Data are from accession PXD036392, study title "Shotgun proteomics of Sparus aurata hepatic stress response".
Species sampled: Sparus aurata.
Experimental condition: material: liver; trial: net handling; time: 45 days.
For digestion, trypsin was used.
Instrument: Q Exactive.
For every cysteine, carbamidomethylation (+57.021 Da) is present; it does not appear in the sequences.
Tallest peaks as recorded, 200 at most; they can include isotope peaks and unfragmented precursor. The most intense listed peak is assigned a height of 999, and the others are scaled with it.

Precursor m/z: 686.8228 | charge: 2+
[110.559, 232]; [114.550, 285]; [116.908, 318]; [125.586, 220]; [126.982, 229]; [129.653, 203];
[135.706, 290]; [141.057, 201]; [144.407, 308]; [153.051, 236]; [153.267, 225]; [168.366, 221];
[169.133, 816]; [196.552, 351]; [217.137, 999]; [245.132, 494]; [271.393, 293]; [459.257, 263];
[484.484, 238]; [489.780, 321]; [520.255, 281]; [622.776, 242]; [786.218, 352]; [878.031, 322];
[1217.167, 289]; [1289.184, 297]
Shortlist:
#1 LMAFDFGAAGNMK, possible, 60%
Precursor neutral mass: 1371.631 Da
Ions assigned: a2 (217.137); b2 (245.132); y5 (520.255)